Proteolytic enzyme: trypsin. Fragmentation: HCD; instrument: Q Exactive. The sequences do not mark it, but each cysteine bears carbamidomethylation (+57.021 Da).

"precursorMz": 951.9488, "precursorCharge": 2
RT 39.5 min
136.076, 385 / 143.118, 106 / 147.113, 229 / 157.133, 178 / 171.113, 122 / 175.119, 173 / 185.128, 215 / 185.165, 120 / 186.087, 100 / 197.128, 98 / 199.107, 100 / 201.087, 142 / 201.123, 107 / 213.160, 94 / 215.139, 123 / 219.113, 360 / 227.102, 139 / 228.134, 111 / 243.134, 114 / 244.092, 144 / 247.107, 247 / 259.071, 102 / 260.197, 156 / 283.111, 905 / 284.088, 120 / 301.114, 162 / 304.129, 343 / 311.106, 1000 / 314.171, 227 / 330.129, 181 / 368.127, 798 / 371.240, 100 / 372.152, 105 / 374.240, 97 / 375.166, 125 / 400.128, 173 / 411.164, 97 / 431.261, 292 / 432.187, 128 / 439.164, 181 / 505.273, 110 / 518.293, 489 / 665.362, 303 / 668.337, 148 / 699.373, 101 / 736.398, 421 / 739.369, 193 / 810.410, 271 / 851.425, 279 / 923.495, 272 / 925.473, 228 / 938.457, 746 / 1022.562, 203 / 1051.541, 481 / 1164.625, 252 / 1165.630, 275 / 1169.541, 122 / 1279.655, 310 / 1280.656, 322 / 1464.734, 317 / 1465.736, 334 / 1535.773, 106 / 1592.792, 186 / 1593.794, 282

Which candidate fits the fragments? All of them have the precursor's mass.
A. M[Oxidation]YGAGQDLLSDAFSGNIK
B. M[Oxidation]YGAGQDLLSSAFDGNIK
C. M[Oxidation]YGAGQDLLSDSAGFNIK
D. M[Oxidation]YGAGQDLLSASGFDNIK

It's A: M[Oxidation]YGAGQDLLSDAFSGNIK.

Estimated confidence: 0.99
Assigned peaks: 147.113: y1 | 260.197: y2 | 374.240: y3 | 431.261: y4 | 518.293: y5 | 665.362: y6 | 736.398: y7 | 851.425: y8 | 938.457: y9 | 1051.541: y10 | 1164.625: y11 | 1279.655: y12 | 1464.734: y14 | 1535.773: y15 | 1592.792: y16 | 311.106: b2 | 368.127: b3 | 439.164: b4 | 247.107: b2-CH4SO | 304.129: b3-CH4SO | 375.166: b4-CH4SO | 432.187: b5-CH4SO | 283.111: a2 | 186.087: GQ internal | 201.123: LS internal | 219.113: AF internal | 228.134: NI internal | 244.092: QD internal | 301.114: GQD internal | 372.152: AGQD internal | 136.076: immonium Y | 1165.630: y11 13C | 1280.656: y12 13C | 1465.736: y14 13C | 1593.794: y16 13C